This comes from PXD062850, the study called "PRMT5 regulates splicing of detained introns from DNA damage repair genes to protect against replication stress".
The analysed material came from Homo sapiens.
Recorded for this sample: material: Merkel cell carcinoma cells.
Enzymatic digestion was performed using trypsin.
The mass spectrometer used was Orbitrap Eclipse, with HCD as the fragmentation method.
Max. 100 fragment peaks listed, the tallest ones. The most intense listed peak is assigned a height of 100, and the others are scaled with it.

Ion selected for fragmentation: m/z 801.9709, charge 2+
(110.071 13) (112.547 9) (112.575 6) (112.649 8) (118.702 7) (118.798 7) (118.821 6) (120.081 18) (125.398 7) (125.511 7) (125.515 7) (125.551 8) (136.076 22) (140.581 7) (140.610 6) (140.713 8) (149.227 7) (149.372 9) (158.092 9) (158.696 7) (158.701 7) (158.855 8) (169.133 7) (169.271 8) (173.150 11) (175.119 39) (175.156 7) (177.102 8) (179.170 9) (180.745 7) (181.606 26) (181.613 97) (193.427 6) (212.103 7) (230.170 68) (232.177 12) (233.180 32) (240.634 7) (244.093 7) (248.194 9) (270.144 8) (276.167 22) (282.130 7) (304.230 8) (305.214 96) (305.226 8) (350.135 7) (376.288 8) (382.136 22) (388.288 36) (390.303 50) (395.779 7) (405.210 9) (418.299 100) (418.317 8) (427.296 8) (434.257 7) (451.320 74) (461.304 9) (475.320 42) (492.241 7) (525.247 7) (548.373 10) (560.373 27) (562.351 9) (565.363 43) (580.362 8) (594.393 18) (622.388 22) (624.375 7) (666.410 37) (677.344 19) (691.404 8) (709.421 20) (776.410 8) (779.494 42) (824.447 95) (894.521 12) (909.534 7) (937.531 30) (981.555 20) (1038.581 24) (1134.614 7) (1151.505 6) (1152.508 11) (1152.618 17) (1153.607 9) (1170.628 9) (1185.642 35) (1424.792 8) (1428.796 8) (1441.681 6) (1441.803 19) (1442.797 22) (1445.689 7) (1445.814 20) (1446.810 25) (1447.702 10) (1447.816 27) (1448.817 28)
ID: [TMTpro]-LGFSDLTNK[TMTpro]
Assignment confidence: 99%
Next best: -
Mods: a TMTpro tag on the N-terminus and a TMTpro tag on K9
Elemental formula: C60[13C]14H121N13[15N]4O21
Precursor error: -0.1 ppm
From protein: FACT complex subunit SPT16 (SUPT16H, Q9Y5B9)
Taxon: Homo sapiens
Observed mass: 1601.927 Da
Peptide ends: one end was not made by the enzyme
Order not fixed by the main ion series: none
Fragment assignments:
m/z 418.299: b1
m/z 305.214: whole tag
m/z 824.447: b5
m/z 451.320: y1
m/z 390.303: a1
m/z 565.363: y2
m/z 779.494: y4
m/z 475.320: b2
m/z 666.410: y3
m/z 1185.642: y8
m/z 937.531: b6
m/z 1038.581: b7
m/z 622.388: b3
m/z 709.421: b4
m/z 981.555: y6
m/z 120.081: immonium F
m/z 594.393: a3
m/z 1152.618: b8
m/z 894.521: y5
m/z 691.404: b4-H2O
m/z 1134.614: b8-H2O
m/z 350.135: int. FSD
m/z 909.534: a6